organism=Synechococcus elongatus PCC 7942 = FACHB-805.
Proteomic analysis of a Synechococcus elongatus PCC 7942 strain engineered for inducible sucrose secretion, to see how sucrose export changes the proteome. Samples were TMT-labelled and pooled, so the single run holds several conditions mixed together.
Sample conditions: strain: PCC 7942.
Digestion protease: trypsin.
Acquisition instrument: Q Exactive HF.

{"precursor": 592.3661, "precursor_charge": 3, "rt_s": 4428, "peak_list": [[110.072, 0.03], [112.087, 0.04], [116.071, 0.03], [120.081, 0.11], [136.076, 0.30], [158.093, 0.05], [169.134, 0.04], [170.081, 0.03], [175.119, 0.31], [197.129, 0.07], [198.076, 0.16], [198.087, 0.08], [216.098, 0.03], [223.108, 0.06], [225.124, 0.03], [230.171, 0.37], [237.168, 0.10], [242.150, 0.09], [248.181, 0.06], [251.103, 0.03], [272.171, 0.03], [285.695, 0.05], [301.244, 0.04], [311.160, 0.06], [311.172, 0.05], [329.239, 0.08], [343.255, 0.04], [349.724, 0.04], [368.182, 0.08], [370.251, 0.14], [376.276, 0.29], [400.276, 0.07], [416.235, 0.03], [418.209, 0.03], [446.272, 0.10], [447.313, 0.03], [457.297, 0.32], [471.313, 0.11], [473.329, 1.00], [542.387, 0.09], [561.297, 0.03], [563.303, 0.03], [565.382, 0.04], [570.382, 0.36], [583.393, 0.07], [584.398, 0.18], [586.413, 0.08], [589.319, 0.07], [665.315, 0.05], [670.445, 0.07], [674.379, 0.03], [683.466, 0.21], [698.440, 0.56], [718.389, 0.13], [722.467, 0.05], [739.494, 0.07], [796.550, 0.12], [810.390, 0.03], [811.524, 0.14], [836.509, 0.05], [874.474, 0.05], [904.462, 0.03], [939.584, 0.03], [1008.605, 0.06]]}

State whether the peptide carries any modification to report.
Yes, as follows: a TMT 6/10/11-plex tag on the N-terminus and a TMT 6/10/11-plex tag on K12.

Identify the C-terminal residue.
That is lysine (K).

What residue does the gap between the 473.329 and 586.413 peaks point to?
Measured gap 113.084 versus residue mass 113.084: a match to leucine or isoleucine (L/I).

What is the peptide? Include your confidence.
  [+229.1629]-VAGLQLQSYLPK[+229.1629] (99%)

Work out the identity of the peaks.
473.329 y2, 698.440 b5, 230.171 whole tag, 570.382 b4, 457.297 b3, 136.076 Imm-Y, 376.276 y1, 811.524 b6, 237.168 y2^2+, 242.150 int. LQ, 542.387 a4, 198.087 int. QS-H2O, 329.239 b1, 586.413 y3, 400.276 b2, 670.445 a5, 1008.605 b8-H2O, 223.108 int. SY-CO, 836.509 y5, 301.244 a1, 216.098 int. QS, 939.584 b7, 251.103 int. SY
Looks chimeric with: [+229.1629]-LQLVIIEPVVIRR [z=3] - 175.119 y1, 471.313 b2, 584.398 b3, 683.466 b4, 739.494 y6, 796.550 b5